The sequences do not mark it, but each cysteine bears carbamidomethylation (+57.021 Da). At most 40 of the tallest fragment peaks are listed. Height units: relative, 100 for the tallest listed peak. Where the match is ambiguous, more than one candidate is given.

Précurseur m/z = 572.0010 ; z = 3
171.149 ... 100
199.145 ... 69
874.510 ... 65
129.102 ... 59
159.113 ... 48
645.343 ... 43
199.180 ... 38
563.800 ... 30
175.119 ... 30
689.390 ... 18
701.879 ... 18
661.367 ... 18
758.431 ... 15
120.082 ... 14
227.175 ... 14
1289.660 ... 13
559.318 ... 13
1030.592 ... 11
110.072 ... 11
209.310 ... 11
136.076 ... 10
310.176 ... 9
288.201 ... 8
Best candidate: VVLIGDSGVGKSNLLSR
Chance of being right: 0.99
Modified residues: none | Formula: C74H132N22O24 | Calculated monoisotopic mass: 1712.9785 Da | Error: +1.6 ppm | Bond coverage: 8 of 16 | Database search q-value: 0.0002 | Residues whose order the peaks leave open: G5-D6, G8-V9, G10-K11, S12-S16
Peak identities:
175.12,y1
689.39,y6
874.51,y8
1030.59,y10
559.32,y11++
1289.66,y13
645.34,y13++
701.88,y14++
758.43,y15++
199.15,b2
661.37,b14-H2O++
171.15,a2
199.18,LI-CO internal
227.18,LI internal

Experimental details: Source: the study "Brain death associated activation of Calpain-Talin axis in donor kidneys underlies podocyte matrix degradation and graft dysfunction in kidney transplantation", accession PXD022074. Biological source: Homo sapiens. The sample: run type: fraction series; material: kidney cortex biopsy, pooled; fraction: gel slice 19. The peptides result from digestion with trypsin. The spectra were recorded on Q Exactive HF.